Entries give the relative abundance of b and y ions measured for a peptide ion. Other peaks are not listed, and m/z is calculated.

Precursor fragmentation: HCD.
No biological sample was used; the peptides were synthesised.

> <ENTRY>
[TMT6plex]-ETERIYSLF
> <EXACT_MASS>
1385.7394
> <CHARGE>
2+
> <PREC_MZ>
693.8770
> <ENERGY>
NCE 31
#m/z (Th)  abundance  assignment
166.086  0.130  y1
279.170  0.150  y2
359.213  0.200  b1
373.206  0.310  b4++
429.748  0.090  b5++
460.260  0.050  b2
511.279  0.180  b6++
554.795  0.580  b7++
589.303  0.210  b3
611.337  1.000  b8++
745.404  0.070  b4
798.451  0.290  y6
927.493  0.080  y7
1021.552  0.070  b6
1028.541  0.380  y8
1108.584  0.130  b7
1221.668  0.080  b8

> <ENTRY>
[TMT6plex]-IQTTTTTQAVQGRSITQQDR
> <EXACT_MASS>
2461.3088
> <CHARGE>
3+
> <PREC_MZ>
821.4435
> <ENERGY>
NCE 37
#m/z (Th)  abundance  assignment
175.119  1.000  y1
290.146  0.053  y2
343.254  0.434  b1
418.204  0.053  y3
471.313  0.211  b2
530.778  0.053  y9++
546.263  0.066  y4
572.361  0.105  b3
594.808  0.039  y10++
647.311  0.118  y5
673.408  0.158  b4
679.860  0.053  y12++
760.395  0.053  y6
774.456  0.145  b5
808.452  0.132  b13++
844.937  0.079  y15++
847.427  0.171  y7
851.968  0.053  b14++
875.504  0.132  b6
895.461  0.066  y16++
945.985  0.171  y17++
959.034  0.066  b16++
976.551  0.105  b7
996.509  0.171  y18++
1023.063  0.039  b17++
1060.549  0.408  y9
1104.610  0.053  b8
1144.606  0.303  b19++
1175.647  0.079  b9
1274.715  0.039  b10

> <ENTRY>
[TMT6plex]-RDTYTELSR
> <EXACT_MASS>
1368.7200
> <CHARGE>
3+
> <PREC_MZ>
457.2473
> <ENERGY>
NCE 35
#m/z (Th)  abundance  assignment
175.119  0.760  y1
188.121  0.010  y3++
193.639  0.210  b1++
251.153  0.870  b2++
262.151  0.280  y2
301.677  0.140  b3++
303.166  0.020  y5++
375.235  0.690  y3
383.208  0.100  b4++
386.271  0.040  b1
433.732  0.220  b5++
498.253  1.000  b6++
501.298  0.050  b2
504.278  0.660  y4
554.795  0.230  b7++
598.311  0.210  b8++
602.346  0.030  b3
605.325  0.910  y5
765.409  0.030  b4
768.389  0.230  y6
866.457  0.030  b5
869.436  0.310  y7
984.463  0.110  y8
995.500  0.190  b6
1108.584  0.010  b7

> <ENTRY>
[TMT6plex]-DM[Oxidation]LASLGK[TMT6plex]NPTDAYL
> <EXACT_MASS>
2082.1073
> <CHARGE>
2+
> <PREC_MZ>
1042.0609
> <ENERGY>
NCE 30
#m/z (Th)  abundance  assignment
345.197  0.130  b1
492.233  0.040  b2
605.317  0.050  b3
645.878  0.090  b8++
676.354  0.060  b4
679.330  0.080  y6
702.900  0.260  b9++
751.426  0.030  b10++
763.386  0.040  b5
793.373  0.030  y7
801.950  0.090  b11++
859.463  1.000  b12++
876.470  0.060  b6
894.982  0.340  b13++
976.514  0.400  b14++
1207.652  0.100  y9
1320.736  0.040  y10
1404.792  0.030  b9
1407.768  0.060  y11
1478.805  0.050  y12
1591.889  0.020  y13

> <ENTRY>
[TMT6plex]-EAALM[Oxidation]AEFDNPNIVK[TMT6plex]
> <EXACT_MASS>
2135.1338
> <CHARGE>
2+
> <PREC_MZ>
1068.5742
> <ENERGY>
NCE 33
#m/z (Th)  abundance  assignment
359.213  0.380  b1
376.276  1.000  y1
430.250  0.390  b2
475.344  0.610  y2
501.287  0.650  b3
588.428  0.150  y3
614.371  0.600  b4
702.471  0.060  y4
761.406  0.190  b5
799.524  0.600  y5
832.444  0.110  b6
913.567  0.530  y6
961.486  0.140  b7
1028.594  0.270  y7
1108.555  0.050  b8
1175.662  0.140  y8
1223.582  0.150  b9
1304.705  0.070  y9
1337.625  0.090  b10
1375.742  0.090  y10
1522.777  0.020  y11
1661.804  0.010  b13

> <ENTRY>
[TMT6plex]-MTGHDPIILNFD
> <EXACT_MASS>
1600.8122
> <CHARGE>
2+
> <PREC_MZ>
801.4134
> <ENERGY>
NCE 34
#m/z (Th)  abundance  assignment
281.113  0.100  y2
361.211  0.030  b1
395.156  0.030  y3
434.713  0.730  b6++
462.258  0.020  b2
491.255  1.000  b7++
508.240  0.020  y4
519.280  0.040  b3
547.797  0.400  b8++
604.339  0.090  b9++
656.339  0.100  b4
661.360  0.080  b10++
734.895  0.030  b11++
771.366  0.460  b5
868.418  0.030  b6
981.503  0.080  b7
1094.587  0.060  b8
1207.671  0.020  b9

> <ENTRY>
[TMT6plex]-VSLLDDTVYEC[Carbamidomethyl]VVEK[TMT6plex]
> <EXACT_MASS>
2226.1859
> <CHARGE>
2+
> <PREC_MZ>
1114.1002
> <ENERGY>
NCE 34
#m/z (Th)  abundance  assignment
329.239  0.910  b1
376.276  1.000  y1
416.271  0.500  b2
505.318  0.740  y2
529.355  0.610  b3
604.387  0.700  y3
642.439  0.630  b4
703.455  0.230  y4
757.466  1.000  b5
863.486  0.510  y5
872.493  0.990  b6
973.540  0.460  b7
992.528  0.320  y6
1072.609  0.520  b8
1155.592  0.690  y7
1235.672  0.300  b9
1254.660  0.310  y8
1355.708  0.550  y9
1364.715  0.300  b10
1470.735  0.430  y10
1524.745  0.170  b11
1585.762  0.240  y11
1623.814  0.130  b12
1698.846  0.150  y12
1898.962  0.110  y14

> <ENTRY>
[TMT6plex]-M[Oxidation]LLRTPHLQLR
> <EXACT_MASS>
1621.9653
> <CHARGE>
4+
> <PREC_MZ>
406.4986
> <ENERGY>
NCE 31
#m/z (Th)  abundance  assignment
175.119  0.263  y1
265.176  0.193  y4++
288.203  0.368  y2
333.706  0.123  y5++
365.550  0.105  b7+++
377.206  0.123  b1
378.568  0.018  y9+++
380.241  0.158  b4++
382.232  0.088  y6++
403.244  0.035  b8+++
416.262  1.000  y3
430.765  0.281  b5++
432.756  0.035  y7++
445.930  0.035  b9+++
479.291  0.123  b6++
490.290  0.123  b2
510.807  0.018  y8++
529.346  0.947  y4
547.821  0.491  b7++
567.349  0.035  y9++
603.374  0.018  b3
604.363  0.035  b8++
623.891  0.070  y10++
666.405  0.088  y5
668.392  0.018  b9++
763.457  0.053  y6